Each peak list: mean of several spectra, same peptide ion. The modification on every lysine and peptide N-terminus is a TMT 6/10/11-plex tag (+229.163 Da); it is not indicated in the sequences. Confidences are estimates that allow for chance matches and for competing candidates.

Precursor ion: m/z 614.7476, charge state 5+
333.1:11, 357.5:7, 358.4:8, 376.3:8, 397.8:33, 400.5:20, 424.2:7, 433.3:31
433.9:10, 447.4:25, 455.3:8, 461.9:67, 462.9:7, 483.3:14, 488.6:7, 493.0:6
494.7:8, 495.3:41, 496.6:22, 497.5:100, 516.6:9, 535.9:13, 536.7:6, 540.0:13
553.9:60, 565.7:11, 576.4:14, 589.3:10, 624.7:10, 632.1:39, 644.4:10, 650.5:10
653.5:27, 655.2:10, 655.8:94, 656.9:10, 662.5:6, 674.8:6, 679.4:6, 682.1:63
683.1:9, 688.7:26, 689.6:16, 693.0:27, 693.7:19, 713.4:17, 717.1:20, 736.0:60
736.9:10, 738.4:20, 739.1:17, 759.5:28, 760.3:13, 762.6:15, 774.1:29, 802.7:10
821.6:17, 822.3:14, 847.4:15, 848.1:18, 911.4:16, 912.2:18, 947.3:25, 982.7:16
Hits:
1. QHLGEAGAIAAGAFALYEKHEAK, secure
Modifications: only the fixed ones | Theoretical neutral mass: 3068.7016 Da | Share of listed intensity explained: 60% | Stretches of unproven order: Q1-H2, L3-E5, A11-G12, A13-F14, A15-L16, Y17-K19
Peak assignments: 376.3 = y_1 | 447.4 = y_2 | 576.4 = y_3 | 713.4 = y_4 | 357.5 = y_4++ | 682.1 = y_7++ | 774.1 = y_9++ | 947.3 = y_13++ | 632.1 = y_13+++ | 982.7 = y_14++ | 655.8 = y_14+++ | 736.0 = y_17+++ | 495.3 = b_2 | 397.8 = b_5++ | 433.3 = b_6++ | 461.9 = b_7++ | 497.5 = b_8++ | 553.9 = b_9++ | 653.5 = b_12++ | 762.6 = b_14++ | 358.4 = b_1 or y_1-H2O | 589.3 = y_11+++ or b_10++ | 847.4 = b_6-H2O or y_10++

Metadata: Sample: Zea mays. For these spectra the fragmentation method was CID. MS2 resolution: low (0.5 m/z tolerance).